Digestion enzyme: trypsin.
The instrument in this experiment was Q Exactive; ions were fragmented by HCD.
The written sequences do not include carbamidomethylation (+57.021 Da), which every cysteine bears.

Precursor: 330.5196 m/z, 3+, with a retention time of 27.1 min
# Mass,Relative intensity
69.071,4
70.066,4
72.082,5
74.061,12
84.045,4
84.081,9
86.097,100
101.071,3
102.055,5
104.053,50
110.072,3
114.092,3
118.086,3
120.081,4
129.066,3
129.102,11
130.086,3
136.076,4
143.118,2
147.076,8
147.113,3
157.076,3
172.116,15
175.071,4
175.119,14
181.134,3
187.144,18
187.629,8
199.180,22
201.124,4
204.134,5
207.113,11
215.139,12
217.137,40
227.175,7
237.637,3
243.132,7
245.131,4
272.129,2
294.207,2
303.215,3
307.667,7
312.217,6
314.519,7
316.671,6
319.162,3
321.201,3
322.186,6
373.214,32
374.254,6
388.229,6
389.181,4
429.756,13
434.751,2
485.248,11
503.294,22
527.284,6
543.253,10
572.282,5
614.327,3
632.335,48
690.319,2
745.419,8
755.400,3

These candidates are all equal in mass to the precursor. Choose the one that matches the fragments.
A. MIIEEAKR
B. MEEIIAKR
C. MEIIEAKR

Chosen: A (MIIEEAKR). Ion types: b and y; matched: 11 for A, 5 for B and 6 for C.

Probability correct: 99%
Fragment assignments:
ion	m/z
y1	175.12
y2	303.22
y3	374.25
y3^2	187.63
y4	503.29
y5	632.34
y5^2	316.67
y6	745.42
y6^2	373.21
y7^2	429.76
b2	245.13
y5-H2O	614.33
y5-H2O^2	307.67
a2	217.14
int(II-CO)	199.18
int(IE-CO)	215.14
int(II)	227.18
int(IE)	243.13
immonium E-H2O	84.05
immonium K-NH3	84.08
immonium L/I	86.10
immonium E	102.06
immonium M	104.05